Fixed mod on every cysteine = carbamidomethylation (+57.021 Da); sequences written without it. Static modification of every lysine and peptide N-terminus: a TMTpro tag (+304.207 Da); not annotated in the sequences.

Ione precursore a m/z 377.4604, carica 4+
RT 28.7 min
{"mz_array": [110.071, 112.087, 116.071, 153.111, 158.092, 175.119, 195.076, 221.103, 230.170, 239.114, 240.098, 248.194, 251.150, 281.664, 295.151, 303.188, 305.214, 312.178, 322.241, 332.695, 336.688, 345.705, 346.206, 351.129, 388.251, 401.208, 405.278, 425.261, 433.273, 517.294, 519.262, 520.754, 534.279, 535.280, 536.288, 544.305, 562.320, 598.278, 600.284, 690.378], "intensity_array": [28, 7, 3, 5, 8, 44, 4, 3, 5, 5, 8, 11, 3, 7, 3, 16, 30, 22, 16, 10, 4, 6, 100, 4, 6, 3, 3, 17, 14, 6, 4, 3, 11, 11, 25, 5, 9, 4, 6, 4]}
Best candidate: QQQQQHLHR (99%)
Molecular formula: C57[13C]7H104N22[15N]2O18 | Calculated mass: 1505.8136 Da | Precursor error: -0.7 ppm | Intensity explained: 42% | Backbone bonds with an ion: 6 of 8 | Taxon: Homo sapiens | Observed mass: 1505.812 Da
Interpreted peaks: y1 175.12 | tag ion 305.21 | immonium H 110.07 | y2 312.18 | y3 425.26 | b1 433.27 | y4 562.32 | y1-NH3 158.09 | immonium R-NH3 112.09 | y4++ 281.66 | b2-NH3 544.31 | y5 690.38 | a1 405.28 | y2-NH3 295.15 | y6-NH3++ 401.21

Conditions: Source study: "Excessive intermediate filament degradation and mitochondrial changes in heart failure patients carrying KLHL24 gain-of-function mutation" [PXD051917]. The sample comes from Homo sapiens. Digested with trypsin. Acquisition: HCD on Orbitrap Exploris 480.